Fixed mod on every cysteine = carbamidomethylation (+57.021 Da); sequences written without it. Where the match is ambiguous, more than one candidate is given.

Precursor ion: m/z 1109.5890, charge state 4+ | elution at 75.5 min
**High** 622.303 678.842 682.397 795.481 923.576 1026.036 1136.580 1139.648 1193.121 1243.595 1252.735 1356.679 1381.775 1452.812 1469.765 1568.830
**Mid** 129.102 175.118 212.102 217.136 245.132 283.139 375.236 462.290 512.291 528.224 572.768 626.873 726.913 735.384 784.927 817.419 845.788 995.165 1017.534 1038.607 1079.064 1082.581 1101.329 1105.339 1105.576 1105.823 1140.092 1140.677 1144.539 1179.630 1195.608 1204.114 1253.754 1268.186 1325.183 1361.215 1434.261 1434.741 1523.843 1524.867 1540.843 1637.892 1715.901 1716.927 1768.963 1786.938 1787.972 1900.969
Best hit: MLAEDELRDAVLLVFANKQDLPNAMNAAEITDKLGLHSLR
How sure: secure, 99%
Mods: none; Intensity explained: 85%; Cleavages seen: 26 of 39; Neutral mass: 4434.327 Da; Order taken from the database: M1-L2, A3-A10, P22-M25, G35-L36, S38-L39
Ion assignments:
  175.118 y1
  375.236 y3
  512.291 y4
  682.397 y6
  795.481 y7
  923.576 y8
  462.290 y8^2
  1038.607 y9
  1139.648 y10
  1252.735 y11
  626.873 y11^2
  1381.775 y12
  1452.812 y13
  726.913 y13^2
  1523.843 y14
  1637.892 y15
  1026.036 y19^2
  1082.581 y20^2
  1140.092 y21^2
  1204.114 y22^2
  1268.186 y23^2
  845.788 y23^3
  1325.183 y24^2
  1434.261 y26^2
  245.132 b2
  1144.539 b10
  572.768 b10^2
  1243.595 b11
  622.303 b11^2
  1356.679 b12
  678.842 b12^2
  1469.765 b13
  735.384 b13^2
  1568.830 b14
  784.927 b14^2
  1715.901 b15
  1786.938 b16
  1900.969 b17
  1079.064 b19^2
  1136.580 b20^2
  1193.121 b21^2
  995.165 b27^3
  1017.534 y19-NH3^2
  1195.608 y22-NH3^2
  217.136 a2
  1540.843 a14
  1105.339 precursor-NH3^4
  212.102 int(PN)
  283.139 int(PNA)
  528.224 int(PNAMN)

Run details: Sample from Homo sapiens. Experimental condition: clinical group: histologically normal; time: fetal; material: heart; extract: basic reversed-phase peptide fractionation; method: basic reversed-phase fractionation, LTQ Orbitrap Elite; fraction: 16. The digest was prepared with trypsin. The fragmentation method was HCD.